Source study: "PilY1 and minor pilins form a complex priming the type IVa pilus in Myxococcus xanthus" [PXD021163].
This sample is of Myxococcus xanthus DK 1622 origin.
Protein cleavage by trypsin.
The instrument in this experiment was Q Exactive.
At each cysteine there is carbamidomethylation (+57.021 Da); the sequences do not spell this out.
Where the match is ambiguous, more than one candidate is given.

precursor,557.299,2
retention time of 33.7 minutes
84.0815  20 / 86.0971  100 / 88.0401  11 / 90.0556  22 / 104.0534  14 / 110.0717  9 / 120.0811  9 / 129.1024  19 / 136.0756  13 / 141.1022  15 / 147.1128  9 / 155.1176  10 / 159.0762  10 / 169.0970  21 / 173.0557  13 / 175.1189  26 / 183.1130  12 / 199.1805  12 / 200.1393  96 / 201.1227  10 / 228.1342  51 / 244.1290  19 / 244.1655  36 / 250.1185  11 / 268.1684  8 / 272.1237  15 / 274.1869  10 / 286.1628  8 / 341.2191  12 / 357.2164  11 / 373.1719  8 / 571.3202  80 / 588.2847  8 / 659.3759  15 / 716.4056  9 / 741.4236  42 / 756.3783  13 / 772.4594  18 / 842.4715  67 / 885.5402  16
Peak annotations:
- 175.1189: y1
- 571.3202: y5
- 286.1628: y5^2+
- 741.4236: y7
- 842.4715: y8
- 173.0557: b2
- 272.1237: b3
- 373.1719: b4
- 88.0401: a1
- 244.1290: a3
- 159.0762: int. TG
- 183.1130: int. VT-H2O
- 201.1227: int. VT
- 86.0971: imm(L/I)
Possible peptides: {"DGVTGLPLGER": "almost certain"}
Modifications: none
Molecular formula: C47H80N14O17
Monoisotopic mass: 1112.5826 Da
Intensity explained: 46%
Bonds covered: 5 of 10
Species: Myxococcus xanthus
Measured neutral mass: 1112.583 Da